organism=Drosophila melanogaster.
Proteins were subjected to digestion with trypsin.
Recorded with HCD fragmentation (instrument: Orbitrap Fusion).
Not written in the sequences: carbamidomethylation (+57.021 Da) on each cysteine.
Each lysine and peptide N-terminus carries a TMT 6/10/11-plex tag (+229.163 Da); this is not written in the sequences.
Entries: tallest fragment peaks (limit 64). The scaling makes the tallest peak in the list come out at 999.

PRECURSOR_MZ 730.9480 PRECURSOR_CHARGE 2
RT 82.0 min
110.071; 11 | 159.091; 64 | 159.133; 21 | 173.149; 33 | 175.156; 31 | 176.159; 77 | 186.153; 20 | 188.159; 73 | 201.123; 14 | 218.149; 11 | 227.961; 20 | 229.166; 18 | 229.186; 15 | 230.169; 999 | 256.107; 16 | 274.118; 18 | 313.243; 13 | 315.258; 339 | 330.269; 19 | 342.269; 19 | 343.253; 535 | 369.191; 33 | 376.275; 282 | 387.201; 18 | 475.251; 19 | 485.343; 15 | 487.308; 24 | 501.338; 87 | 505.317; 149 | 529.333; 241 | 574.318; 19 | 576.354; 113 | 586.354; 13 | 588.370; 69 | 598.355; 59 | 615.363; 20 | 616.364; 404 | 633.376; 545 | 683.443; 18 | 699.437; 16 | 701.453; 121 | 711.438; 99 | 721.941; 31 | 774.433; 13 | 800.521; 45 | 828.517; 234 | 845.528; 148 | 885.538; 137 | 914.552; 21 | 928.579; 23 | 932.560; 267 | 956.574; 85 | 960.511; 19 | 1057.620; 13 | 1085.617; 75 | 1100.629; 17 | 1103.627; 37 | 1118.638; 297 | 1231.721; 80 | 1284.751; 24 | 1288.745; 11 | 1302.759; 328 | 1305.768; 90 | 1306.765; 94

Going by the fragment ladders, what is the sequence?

With a charge of 2+, the precursor at m/z 730.9480 amounts to 1459.881 Da as a neutral molecule.

y ladder (C-terminus first), start = water + proton (19.018):
y1 376.275: +357.257 = K(+229.16)
y2 505.317: +129.042 = E
y3 576.354: +71.037 = A
y4 633.376: +57.022 = G
y6 845.528: +212.152 = possibly L/I + V (order not shown)
y7 932.560: +87.032 = S
y8 1118.638: +186.078 = W
Remaining mass between the last y ion and MH+: 342.25 = L/I with the terminal +229.16

b ladder from the N-terminus, baseline proton = 1.007:
b1 343.253: +342.246 = L/I with the terminal +229.16
b2 529.333: +186.080 = W
b3 616.364: +87.031 = S
b5 828.517: +212.153 = possibly L/I + V (order not shown)
b6 885.538: +57.021 = G
b7 956.574: +71.036 = A
b8 1085.617: +129.043 = E
Interval from the last b ion to the full peptide (MH+ less H2O): 357.26 = K(+229.16)

So far the sequence reads LWS<212.153>GAEK, with masses in place of the unread parts. Each L may be isoleucine.

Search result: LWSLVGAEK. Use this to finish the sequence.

LV weighs 212.152, for the gap of 212.153.
The peptide's calculated mass is 1459.880 Da.

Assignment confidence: almost certain
Fragment annotation: 376.28 is y1 | 505.32 is y2 | 576.35 is y3 | 633.38 is y4 | 845.53 is y6 | 932.56 is y7 | 1118.64 is y8 | 343.25 is b1 | 529.33 is b2 | 616.36 is b3 | 828.52 is b5 | 885.54 is b6 | 956.57 is b7 | 1085.62 is b8 | 487.31 is y2-H2O | 615.36 is y4-H2O | 914.55 is y7-H2O | 1100.63 is y8-H2O | 598.36 is b3-H2O | 711.44 is b4-H2O | 315.26 is a1 | 501.34 is a2 | 588.37 is a3 | 800.52 is a5 | 928.58 is a7 | 1057.62 is a8 | 721.94 is parent-H2O^2 | 201.12 is internal SL | 256.11 is internal WS-H2O | 274.12 is internal WS | 369.19 is internal WSL-H2O | 387.20 is internal WSL | 159.09 is imm W | 230.17 is tag ion